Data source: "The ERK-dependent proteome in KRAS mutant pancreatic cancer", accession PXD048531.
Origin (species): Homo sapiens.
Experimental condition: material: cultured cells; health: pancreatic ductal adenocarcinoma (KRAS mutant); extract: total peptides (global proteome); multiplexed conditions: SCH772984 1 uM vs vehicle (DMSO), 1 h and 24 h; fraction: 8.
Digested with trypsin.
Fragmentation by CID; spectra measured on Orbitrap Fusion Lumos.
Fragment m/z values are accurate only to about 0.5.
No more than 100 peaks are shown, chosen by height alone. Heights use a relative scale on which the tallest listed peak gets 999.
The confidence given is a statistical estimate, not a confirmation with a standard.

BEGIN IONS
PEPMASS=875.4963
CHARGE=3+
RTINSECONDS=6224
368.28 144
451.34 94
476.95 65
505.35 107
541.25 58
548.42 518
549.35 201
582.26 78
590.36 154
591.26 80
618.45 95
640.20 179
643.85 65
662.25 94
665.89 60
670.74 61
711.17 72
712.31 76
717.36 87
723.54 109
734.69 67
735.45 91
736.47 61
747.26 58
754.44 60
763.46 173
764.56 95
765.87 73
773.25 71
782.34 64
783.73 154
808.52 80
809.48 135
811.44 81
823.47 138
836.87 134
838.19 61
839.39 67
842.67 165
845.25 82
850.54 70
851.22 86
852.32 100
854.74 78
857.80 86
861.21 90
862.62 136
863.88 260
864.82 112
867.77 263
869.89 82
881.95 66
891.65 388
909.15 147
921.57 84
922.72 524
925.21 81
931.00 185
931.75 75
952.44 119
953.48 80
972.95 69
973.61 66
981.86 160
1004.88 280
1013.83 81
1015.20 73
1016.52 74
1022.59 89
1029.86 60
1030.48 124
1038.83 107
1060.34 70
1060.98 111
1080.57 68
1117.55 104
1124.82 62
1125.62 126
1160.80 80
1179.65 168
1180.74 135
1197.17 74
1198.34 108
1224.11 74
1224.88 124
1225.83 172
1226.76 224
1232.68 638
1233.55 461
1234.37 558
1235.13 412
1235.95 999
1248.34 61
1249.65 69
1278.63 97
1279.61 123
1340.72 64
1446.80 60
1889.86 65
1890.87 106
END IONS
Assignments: y3 +QK[+304.2071]R 735.45; y3++ 368.28; y4 +D 850.54; y7 +SLE 1179.65; y9++ +QL 711.17; y10++ +S 754.44; y11++ +L 811.44; y11+++ 541.25; y12++ +L 867.77; y13++ +D 925.21; y16++ +LGT 1060.98; b2 +[+304.2071]-AE 505.35; b3 +L 618.45; b6 +GTD 891.65; b11++ 723.54; b13++ +SL 823.47; b17++ 1225.83; p-H2O+++ 869.89; y7 13C 1180.74
Proposed peptide: [+304.2071]-AELGTDLLSQLSLEDQK[+304.2071]R
Match confidence: 90%
Calculated monoisotopic mass: 2623.4678 Da | Explained intensity: 17% | Cleavages seen: 12 of 17 | Organism: Homo sapiens | Observed mass: 2623.467 Da